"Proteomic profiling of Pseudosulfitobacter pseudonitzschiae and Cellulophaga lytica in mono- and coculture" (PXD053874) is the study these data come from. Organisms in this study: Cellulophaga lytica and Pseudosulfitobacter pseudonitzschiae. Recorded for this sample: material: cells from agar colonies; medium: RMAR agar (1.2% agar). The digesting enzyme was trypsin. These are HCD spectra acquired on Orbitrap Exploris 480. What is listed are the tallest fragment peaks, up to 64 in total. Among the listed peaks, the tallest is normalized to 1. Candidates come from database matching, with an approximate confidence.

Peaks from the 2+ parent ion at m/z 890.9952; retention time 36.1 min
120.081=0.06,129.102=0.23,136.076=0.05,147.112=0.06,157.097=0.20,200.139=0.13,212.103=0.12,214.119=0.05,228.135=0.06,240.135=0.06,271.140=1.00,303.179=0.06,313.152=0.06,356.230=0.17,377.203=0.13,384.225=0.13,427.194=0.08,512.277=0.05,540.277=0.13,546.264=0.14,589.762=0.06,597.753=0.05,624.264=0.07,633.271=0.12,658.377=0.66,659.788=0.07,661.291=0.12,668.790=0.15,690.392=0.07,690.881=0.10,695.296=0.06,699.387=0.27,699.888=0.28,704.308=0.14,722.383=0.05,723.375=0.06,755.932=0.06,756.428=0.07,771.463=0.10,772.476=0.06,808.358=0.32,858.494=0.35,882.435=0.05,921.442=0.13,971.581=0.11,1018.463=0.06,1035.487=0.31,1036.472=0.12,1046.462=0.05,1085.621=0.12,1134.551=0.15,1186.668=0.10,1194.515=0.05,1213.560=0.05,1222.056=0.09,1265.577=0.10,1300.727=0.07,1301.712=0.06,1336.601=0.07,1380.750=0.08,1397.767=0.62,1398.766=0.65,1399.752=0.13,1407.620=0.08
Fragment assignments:
* 129.102 = a2
* 147.112 = y1
* 157.097 = b2
* 200.139 = internal NL-CO
* 212.103 = internal PN
* 214.119 = internal VN
* 228.135 = internal NL
* 271.140 = b3
* 313.152 = internal PNT
* 356.230 = a4
* 377.203 = y3
* 384.225 = b4
* 427.194 = internal PNTN
* 540.277 = internal PNTNI
* 658.377 = y6
* 690.881 = y13-NH3(2+)
* 699.387 = y13(2+)
* 699.888 = y13(2+) isotope
* 755.932 = y14(2+)
* 756.428 = y14(2+) isotope
* 771.463 = y7
* 858.494 = y8
* 971.581 = y9
* 1085.621 = y10
* 1186.668 = y11
* 1380.750 = y13-NH3
* 1397.767 = y13
* 1398.766 = y13 isotope
Assignment: GVNLPNTNISLPALTEK, 99%
PTMs: none | Elemental formula: C78H133N21O26 | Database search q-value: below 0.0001 | From protein: Pyruvate kinase (Celly_1256, F0RGQ5) | Protein positions: 159-175 | Species: Cellulophaga lytica | Precursor neutral mass: 1779.976 Da | Order not shown by the fragments: G1-V2, P5-N6, P12-L14, T15-E16
Probably mixed in: ASAGGGTDERYEAAAMVNLFDNEQR (3+, m/z 891.41): y2 303.179, y4 546.264, y5 661.291, y6 808.358, y7 921.442, y8 1035.487, y9 1134.551, b15 1407.620